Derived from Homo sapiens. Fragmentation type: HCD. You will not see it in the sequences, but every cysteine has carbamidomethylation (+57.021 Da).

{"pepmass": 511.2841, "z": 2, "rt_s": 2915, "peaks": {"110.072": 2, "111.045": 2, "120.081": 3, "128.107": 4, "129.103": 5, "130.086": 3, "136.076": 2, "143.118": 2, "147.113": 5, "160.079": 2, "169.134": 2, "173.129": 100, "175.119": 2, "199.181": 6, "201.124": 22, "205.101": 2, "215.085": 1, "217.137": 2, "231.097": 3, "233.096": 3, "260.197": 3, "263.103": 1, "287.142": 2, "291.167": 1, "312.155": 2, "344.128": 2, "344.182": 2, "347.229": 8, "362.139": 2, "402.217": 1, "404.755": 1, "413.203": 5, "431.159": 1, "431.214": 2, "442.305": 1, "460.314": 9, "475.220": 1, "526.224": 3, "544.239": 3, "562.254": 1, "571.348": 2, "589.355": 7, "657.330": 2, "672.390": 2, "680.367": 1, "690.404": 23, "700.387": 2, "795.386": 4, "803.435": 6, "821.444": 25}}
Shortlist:
  SLMTELSIK, near certain
Modified residues: none
Error: +1.1 ppm
Intensity explained: 83%
Cleavages seen: 7 of 8
Protein's organism: Homo sapiens
Neutral mass: 1020.554 Da
Assignments: y1+ (147.113); y2+ (260.197); y3+ (347.229); y4+ (460.314); y5+ (589.355); y6+ (690.404); y7+ (821.444); b2+ (201.124); b5+ (562.254); y1-H2O+ (129.103); y1-NH3+ (130.086); y4-H2O+ (442.305); y5-H2O+ (571.348); y6-H2O+ (672.390); y7-H2O+ (803.435); y7-H2O++ (402.217); b5-H2O+ (544.239); b6-H2O+ (657.330); a2+ (173.129); int(MT-CO) (205.101); int(MT-H2O) (215.085); int(TE) (231.097); int(MT) (233.096); int(MTE-H2O) (344.128); int(TEL) (344.182); int(MTE) (362.139); int(TELS) (431.214); int(LMTE) (475.220)